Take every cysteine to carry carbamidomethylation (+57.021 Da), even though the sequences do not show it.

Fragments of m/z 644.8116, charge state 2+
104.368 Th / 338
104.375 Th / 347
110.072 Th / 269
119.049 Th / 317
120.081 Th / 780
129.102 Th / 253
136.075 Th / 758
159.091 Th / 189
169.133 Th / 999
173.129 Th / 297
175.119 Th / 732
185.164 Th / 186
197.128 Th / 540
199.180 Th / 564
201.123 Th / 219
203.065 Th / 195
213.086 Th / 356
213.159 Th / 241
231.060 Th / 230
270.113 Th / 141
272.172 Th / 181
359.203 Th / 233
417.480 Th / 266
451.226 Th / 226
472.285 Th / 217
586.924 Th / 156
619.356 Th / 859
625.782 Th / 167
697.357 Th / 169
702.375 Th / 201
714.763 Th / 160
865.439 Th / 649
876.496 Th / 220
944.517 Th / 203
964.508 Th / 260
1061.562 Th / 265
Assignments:
ion	m/z
imm. F	120.081
y1	175.119
a2	203.065
b2	231.060
y2	272.172
y3	359.203
y4	472.285
y5	619.356
y8	944.517
Sequence: DDGGPDIFLSPR [firm]
Modifications: none | Elemental formula: C56H85N15O20 | Calculated mass: 1287.6095 Da | Precursor error: -0.7 ppm | Bonds covered: 7 of 11 | Protein match: Ribonuclease R (rnr, A0ABR4RCS7) | Location: 110-121 | Species: Bordetella bronchiseptica

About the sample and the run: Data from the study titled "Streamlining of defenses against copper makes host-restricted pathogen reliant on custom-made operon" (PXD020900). Origin (species): Bordetella bronchiseptica. The sample: material: cells; medium: Stainer-Scholte medium. The digest was prepared with trypsin. Acquisition was done on Q Exactive.